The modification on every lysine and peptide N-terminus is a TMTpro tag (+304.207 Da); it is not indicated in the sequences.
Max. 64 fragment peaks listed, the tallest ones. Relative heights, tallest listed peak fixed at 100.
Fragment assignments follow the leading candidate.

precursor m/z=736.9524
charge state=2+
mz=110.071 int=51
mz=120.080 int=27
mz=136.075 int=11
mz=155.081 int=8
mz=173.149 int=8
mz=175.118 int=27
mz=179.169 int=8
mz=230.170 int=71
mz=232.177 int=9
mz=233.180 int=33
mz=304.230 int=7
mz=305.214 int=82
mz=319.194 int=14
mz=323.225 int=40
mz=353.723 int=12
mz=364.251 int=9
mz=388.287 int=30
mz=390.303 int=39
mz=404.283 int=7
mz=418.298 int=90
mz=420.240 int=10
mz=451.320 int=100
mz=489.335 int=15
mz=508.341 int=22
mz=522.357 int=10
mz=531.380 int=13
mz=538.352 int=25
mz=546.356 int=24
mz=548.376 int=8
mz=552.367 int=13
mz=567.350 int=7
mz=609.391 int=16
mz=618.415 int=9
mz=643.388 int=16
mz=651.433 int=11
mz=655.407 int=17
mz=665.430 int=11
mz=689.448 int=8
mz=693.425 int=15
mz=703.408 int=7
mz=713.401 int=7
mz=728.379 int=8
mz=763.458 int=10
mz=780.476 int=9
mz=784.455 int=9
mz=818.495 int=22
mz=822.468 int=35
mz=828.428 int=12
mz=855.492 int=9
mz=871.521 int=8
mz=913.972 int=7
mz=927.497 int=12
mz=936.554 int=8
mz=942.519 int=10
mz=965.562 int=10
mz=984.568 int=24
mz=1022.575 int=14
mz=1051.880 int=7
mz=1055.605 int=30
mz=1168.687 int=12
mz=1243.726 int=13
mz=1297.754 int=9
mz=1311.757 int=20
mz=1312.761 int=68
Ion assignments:
451.320  y1 +K
538.352  y2 +S
651.433  y3 +L
780.476  y4 +E
984.568  y6 +GF
1055.605  y7 +A
418.298  b1 +L
489.335  b2 +A
546.356  b3 +G
693.425  b4 +F
822.468  b5 +E
1022.575  b7 +LS
763.458  y4-NH3
390.303  a1
665.430  a4
120.080  immonium F
305.214  cleaved tag
What it could be:
#1 LAGFELSK (confidence 99%)
Chemical formula: C56[13C]14H115N11[15N]4O18
Precursor error: +0.5 ppm
Share of listed intensity explained: 43%
Bond coverage: 7 of 7
Protein match: Mixed lineage kinase domain-like protein (Mlkl, Q9D2Y4)
Precursor neutral mass: 1471.890 Da
Order taken from the database: none

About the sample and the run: The sample was obtained from Mus musculus. Protease used: trypsin. The experiment used Orbitrap Fusion Lumos as its mass spectrometer.